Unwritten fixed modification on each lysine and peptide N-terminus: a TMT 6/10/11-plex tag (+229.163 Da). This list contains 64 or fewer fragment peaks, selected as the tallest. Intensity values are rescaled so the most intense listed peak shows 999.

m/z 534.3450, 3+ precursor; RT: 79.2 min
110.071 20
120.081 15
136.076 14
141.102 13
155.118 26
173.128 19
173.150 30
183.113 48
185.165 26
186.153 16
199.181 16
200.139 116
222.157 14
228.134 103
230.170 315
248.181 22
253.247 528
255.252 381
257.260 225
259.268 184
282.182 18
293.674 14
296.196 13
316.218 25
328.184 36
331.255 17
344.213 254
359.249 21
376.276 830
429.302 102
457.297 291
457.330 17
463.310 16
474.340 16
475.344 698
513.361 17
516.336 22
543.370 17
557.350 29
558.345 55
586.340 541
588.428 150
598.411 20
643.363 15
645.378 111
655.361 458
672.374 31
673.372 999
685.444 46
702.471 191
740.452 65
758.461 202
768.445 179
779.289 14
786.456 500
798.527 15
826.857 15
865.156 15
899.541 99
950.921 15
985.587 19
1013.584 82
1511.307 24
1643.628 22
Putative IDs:
  NIESLINLVK, 90%
PTMs: only the fixed ones
Elemental formula: C67[13C]8H131N15[15N]2O20
Calculated mass: 1599.9965 Da
Share of listed intensity explained: 76%
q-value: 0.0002
Protein: Soyasaponin III rhamnosyltransferase (KIW84_015765, A0A9D5H1C9)
Protein positions: 69-78
Protein's organism: Pisum sativum
Neutral mass: 1600.013 Da
Order not fixed by the main ion series: none
Ion assignments: 200.139 (internal-IN-CO), 228.134 (internal-IN), 230.170 (tag ion), 316.218 (a1), 344.213 (b1), 359.249 (y1-NH3), 376.276 (y1), 429.302 (a2), 457.297 (b2), 475.344 (y2), 558.345 (a3), 586.340 (b3), 588.428 (y3), 645.378 (a4), 655.361 (b4-H2O), 673.372 (b4), 685.444 (y4-NH3), 702.471 (y4), 758.461 (a5), 768.445 (b5-H2O), 786.456 (b5), 798.527 (y5-NH3), 899.541 (b6), 985.587 (a7), 1013.584 (b7)

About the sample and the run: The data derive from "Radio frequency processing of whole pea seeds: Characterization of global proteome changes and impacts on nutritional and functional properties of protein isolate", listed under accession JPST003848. In terms of species, the sample is from Lathyrus oleraceus subsp. oleraceus. Conditions of this sample: material: seed protein isolate. Proteolytic enzyme: trypsin. Run on Q Exactive.